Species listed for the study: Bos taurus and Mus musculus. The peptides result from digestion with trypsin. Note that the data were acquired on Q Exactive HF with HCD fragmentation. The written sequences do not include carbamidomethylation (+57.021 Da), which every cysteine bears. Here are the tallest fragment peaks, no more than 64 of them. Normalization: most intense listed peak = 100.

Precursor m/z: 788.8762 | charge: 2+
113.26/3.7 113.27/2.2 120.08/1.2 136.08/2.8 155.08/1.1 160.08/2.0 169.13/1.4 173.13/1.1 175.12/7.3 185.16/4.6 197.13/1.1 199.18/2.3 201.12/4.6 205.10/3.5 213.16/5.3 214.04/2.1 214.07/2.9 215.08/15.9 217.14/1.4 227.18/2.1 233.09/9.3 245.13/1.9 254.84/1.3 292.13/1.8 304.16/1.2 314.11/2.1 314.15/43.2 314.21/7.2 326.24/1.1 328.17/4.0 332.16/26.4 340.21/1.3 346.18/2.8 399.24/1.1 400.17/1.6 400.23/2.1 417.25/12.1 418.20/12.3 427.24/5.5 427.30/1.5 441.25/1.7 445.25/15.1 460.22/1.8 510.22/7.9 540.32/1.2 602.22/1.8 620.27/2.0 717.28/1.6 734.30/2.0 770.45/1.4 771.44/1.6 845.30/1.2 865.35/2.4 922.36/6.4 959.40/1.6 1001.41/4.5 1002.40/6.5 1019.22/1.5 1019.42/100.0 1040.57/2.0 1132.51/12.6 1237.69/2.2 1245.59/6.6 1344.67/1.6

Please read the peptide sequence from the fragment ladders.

The 2+ precursor at m/z 788.8762 corresponds to a neutral mass of 1575.738 Da.

Here is the y series, read from the C-terminus and starting from water plus a proton (19.018):
y1 175.12: +156.10 = R
y2 304.16: +129.04 = E
y3 418.20: +114.04 = N
y5 620.27: +202.07 = a gap, perhaps A + M, or D + S
y6 734.30: +114.03 = N
y7 865.35: +131.05 = M
y8 922.36: +57.01 = G
y9 1019.42: +97.06 = P
y10 1132.51: +113.09 = L/I
y11 1245.59: +113.08 = L/I
y12 1344.67: +99.08 = V
The whole peptide (MH+) lies 232.08 above the last y ion, matching a gap, perhaps M + T

Series: b; read from: N-terminus; start: a proton (1.007):
b2 233.09: +232.08 = a gap, perhaps M + T
b3 332.16: +99.07 = V
b4 445.25: +113.09 = L/I

So far the sequence reads [232.08 Da]VLLPGMN[202.07 Da]NER, with masses in place of the unread parts. I and L are not distinguished.

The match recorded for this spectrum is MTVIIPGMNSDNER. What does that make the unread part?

232.08 = MT (calculated 232.088)
202.07 = SD (calculated 202.059)
Calculated mass 1575.739 Da; observed 1575.738 Da.

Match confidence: 0.99
Peak identities:
175.12 y1
304.16 y2
418.20 y3
620.27 y5
734.30 y6
865.35 y7
922.36 y8
1019.42 y9
510.22 y9++
1132.51 y10
1245.59 y11
1344.67 y12
233.09 b2
332.16 b3
445.25 b4
717.28 y6-NH3
1001.41 y9-H2O
1002.40 y9-NH3
215.08 b2-H2O
314.15 b3-H2O
427.24 b4-H2O
540.32 b5-H2O
205.10 a2
417.25 a4
155.08 PG internal
173.13 TV-CO internal
185.16 VI-CO internal
199.18 II-CO internal
201.12 TV internal
213.16 VI internal
227.18 II internal
314.21 TVI internal
326.24 VII internal
602.22 PGMNSD internal